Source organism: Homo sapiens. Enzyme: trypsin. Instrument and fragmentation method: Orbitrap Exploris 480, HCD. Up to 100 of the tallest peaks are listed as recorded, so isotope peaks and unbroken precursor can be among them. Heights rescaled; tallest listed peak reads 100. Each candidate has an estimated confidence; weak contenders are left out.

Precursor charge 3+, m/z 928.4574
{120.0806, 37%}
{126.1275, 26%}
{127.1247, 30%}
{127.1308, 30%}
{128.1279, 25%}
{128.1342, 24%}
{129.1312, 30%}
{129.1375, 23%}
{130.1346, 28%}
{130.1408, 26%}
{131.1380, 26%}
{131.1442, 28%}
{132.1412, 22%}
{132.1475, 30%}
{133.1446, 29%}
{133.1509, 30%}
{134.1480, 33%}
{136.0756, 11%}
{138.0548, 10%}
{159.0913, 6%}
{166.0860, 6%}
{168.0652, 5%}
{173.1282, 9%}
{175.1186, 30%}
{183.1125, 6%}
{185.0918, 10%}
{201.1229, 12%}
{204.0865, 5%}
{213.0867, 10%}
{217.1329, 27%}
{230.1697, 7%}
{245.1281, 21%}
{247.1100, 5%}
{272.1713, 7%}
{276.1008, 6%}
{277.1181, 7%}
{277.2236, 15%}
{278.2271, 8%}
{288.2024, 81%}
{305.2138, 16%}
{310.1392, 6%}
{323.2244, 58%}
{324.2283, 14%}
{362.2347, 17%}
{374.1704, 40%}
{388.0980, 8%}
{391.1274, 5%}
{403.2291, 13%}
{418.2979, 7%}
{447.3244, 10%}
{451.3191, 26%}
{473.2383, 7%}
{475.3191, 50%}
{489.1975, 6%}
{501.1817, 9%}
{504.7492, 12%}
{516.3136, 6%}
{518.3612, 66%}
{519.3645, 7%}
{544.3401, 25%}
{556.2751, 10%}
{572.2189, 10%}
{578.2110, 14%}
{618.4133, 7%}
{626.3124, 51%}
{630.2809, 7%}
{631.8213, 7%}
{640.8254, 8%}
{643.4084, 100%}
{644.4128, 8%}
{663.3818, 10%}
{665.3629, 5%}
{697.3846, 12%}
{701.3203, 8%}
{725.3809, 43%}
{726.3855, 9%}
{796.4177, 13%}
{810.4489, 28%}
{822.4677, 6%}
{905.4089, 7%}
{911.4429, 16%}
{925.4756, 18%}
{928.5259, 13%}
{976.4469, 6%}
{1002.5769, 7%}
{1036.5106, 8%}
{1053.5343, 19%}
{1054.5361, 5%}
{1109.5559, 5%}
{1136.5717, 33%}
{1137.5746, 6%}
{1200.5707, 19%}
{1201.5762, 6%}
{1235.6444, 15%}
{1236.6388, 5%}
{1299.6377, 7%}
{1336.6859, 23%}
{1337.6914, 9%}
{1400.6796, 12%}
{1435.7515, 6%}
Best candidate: (tmtpro)-GIC(triox)VADPFEVTVM(ox)QDFFIDLR
Confidence: probable
Calculated monoisotopic mass: 2782.3518 Da; Precursor error: -0.5 ppm; Protein match: Complement C3 (C3, P01024); Protein positions: 814-834; Organism: Homo sapiens; Residues whose order the peaks leave open: P7-V10
Fragment annotation: y1 = 175.12, y2 = 288.20, y3 = 403.23, y4 = 516.31, y5 = 663.38, y6 = 810.45, y7 = 925.48, y8 = 1053.53, y9 = 1200.57, y10 = 1299.64, y11 = 1400.68, b1 = 362.23, b2 = 475.32, b3 = 626.31, b4 = 725.38, b5 = 796.42, b6 = 911.44, y8-17 = 1036.51, y9-64 = 1136.57, y10-64 = 1235.64, y11-64 = 1336.69, y12-64 = 1435.75, a2 = 447.32, a4 = 697.38, int. PFE = 374.17, int. M(ox)QD = 391.13, int. PFEV = 473.24, int. DPFE = 489.20, Imm-F = 120.08, whole tag = 305.21, tag reporter = 126.13, tag reporter = 127.12, tag reporter = 127.13, tag reporter = 128.13, tag reporter = 128.13, tag reporter = 129.13, tag reporter = 129.14, tag reporter = 130.13, tag reporter = 130.14, tag reporter = 131.14, tag reporter = 131.14, tag reporter = 132.14, tag reporter = 132.15, tag reporter = 133.14, tag reporter = 133.15, tag reporter = 134.15, b4 isotope = 726.39, y8 isotope = 1054.54, y9-64 isotope = 1137.57, y9 isotope = 1201.58, y10-64 isotope = 1236.64, y11-64 isotope = 1337.69